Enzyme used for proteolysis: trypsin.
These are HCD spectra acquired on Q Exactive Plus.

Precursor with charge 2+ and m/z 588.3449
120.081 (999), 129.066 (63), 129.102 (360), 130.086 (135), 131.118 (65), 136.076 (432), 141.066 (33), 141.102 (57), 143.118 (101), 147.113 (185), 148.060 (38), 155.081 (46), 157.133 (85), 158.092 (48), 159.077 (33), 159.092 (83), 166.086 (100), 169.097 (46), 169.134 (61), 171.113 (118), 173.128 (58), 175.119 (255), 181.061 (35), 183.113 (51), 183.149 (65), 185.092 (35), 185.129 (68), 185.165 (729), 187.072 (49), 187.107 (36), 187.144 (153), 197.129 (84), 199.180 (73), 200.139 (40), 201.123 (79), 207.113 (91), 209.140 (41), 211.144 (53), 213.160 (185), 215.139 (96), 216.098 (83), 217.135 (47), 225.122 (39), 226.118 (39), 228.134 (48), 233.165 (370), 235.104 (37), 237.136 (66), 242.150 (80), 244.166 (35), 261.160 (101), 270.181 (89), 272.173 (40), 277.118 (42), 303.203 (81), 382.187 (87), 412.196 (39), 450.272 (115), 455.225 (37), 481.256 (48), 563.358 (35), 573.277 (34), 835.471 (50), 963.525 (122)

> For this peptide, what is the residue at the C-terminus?
K, lysine.

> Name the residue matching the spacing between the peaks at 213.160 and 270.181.
The gap equals 57.021 and corresponds to glycine (G), which has a residue mass of 57.021.

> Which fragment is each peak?
| m/z | ion |
|---|---|
| 147.113 | y1 |
| 303.203 | y3 |
| 450.272 | y4 |
| 563.358 | y5 |
| 835.471 | y8 |
| 963.525 | y10 |
| 213.160 | b2 |
| 270.181 | b3 |
| 129.102 | y1-18 |
| 130.086 | y1-17 |
| 185.165 | a2 |
| 242.150 | internal-LGA |
| 120.081 | F immonium |

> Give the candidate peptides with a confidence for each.
VLGAGNTLFGVK
Certainty: almost certain

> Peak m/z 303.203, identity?
The ion at m/z 303.203 is y3, corresponding to the last 3 residues (GVK), charge 1+.

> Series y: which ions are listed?
y1, y3, y4, y5, y8 and y10.

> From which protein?
Pyrophosphate--fructose 6-phosphate 1-phosphotransferase (pfp, A0A080LTU9, Candidatus Accumulibacter), residues 112 to 123.

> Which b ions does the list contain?
b2 and b3.